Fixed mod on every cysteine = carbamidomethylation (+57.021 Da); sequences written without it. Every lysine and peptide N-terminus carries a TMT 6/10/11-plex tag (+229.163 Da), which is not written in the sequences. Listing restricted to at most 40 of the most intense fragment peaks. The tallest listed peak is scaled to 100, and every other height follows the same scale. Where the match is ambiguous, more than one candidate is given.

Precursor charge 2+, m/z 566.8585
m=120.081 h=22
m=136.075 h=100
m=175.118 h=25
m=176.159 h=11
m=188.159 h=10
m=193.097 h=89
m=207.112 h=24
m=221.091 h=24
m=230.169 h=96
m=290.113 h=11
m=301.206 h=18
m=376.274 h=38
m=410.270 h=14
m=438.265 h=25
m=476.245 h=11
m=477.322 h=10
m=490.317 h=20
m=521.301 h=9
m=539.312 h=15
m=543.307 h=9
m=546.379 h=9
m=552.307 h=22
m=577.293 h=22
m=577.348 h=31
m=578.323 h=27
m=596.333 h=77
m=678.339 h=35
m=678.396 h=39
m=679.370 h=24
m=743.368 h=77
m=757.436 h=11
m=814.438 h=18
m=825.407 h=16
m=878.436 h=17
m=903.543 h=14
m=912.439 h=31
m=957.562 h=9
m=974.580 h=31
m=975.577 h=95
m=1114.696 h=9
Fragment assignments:
376.274 → y1 +K
546.379 → y3 +GI
301.206 → b1 +A
757.436 → b6
230.169 → intact tag
Top candidate: ATNAGIK, toss-up

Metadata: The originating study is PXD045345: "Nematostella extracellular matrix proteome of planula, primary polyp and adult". Species sampled: Nematostella vectensis. Sample conditions: material: decellularized mesoglea (extracellular matrix). The digesting enzyme was trypsin. MS instrument: Q Exactive.